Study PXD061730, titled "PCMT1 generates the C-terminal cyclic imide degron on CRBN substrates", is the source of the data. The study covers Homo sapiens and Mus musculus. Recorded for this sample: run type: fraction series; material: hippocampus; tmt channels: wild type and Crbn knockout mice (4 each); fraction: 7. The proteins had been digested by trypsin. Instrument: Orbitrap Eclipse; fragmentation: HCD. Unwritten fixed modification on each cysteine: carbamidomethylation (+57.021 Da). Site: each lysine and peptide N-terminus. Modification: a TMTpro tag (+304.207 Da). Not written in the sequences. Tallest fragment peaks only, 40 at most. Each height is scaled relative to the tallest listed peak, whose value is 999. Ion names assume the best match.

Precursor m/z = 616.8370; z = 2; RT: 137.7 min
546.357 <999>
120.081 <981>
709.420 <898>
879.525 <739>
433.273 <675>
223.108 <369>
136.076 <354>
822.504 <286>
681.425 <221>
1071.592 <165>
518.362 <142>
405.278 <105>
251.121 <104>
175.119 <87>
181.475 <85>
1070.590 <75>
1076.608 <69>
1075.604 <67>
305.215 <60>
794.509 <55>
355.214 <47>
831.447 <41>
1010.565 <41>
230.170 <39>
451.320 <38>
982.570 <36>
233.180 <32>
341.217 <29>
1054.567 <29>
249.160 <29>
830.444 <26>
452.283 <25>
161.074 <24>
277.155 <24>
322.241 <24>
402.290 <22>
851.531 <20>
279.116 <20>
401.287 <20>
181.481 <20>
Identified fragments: {"120.08": "Imm-F", "136.08": "Imm-Y", "223.11": "y2", "249.16": "internal LY-CO", "251.12": "internal MF-CO", "277.16": "internal LY", "279.12": "internal MF", "305.22": "intact tag", "405.28": "a1", "433.27": "b1", "518.36": "a2", "546.36": "b2", "681.43": "a3", "709.42": "b3", "794.51": "a4", "822.50": "b4", "851.53": "a5", "879.53": "b5", "982.57": "a6", "1010.57": "b6"}
Rank 1: QLYLGMFG
Posterior probability: 0.95
Chemical formula: C52[13C]7H90N10[15N]2O14S; Precursor error: -0.1 ppm; Explained intensity: 86%; Bond coverage: 6 of 7; Observed mass: 1231.659 Da; Residues the ladder does not order: F7-G8